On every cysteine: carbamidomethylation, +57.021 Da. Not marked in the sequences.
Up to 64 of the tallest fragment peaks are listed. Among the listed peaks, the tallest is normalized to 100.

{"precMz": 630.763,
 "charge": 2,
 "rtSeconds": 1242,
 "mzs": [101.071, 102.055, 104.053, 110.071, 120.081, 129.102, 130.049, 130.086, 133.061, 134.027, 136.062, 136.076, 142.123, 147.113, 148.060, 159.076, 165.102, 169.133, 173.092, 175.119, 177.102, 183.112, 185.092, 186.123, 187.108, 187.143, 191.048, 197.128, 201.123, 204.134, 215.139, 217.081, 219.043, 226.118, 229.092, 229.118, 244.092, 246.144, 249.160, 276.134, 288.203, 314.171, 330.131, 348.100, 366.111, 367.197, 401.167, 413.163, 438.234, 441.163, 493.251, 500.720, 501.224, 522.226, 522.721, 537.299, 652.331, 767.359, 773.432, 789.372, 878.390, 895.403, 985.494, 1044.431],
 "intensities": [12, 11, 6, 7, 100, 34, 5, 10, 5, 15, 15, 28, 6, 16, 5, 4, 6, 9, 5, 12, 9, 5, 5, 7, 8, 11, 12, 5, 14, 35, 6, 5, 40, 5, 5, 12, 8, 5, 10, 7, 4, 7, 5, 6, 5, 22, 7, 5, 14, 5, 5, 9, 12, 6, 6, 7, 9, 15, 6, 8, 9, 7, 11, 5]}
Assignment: CGFQ[+0.9840]DDVAYGK (probable)
Mods: deamidation on Q4
Calculated monoisotopic mass: 1259.5129 Da
Intensity explained: 45%
Bonds covered: 7 of 10
From protein: Unconventional myosin-Id (MYO1D, O94832)
Location: 666-676
Organism: Homo sapiens
Residues the ladder does not order: C1-Q4
Marked peaks: 147.113 is y1; 204.134 is y2; 367.197 is y3; 438.234 is y4; 537.299 is y5; 652.331 is y6; 767.359 is y7; 129.102 is y1-H2O; 130.086 is y1-NH3; 186.123 is y2-H2O; 187.108 is y2-NH3; 878.390 is y8-H2O; 330.131 is internal DDV; 401.167 is internal DDVA; 120.081 is Imm-F; 136.076 is Imm-Y

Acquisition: The sample originates from Homo sapiens. Recorded for this sample: run type: fraction series; material: post-mortem brain tissue; clinical group: dementia; fraction: ERLIC fraction 14. Digest: trypsin. MS/MS fragmentation: HCD.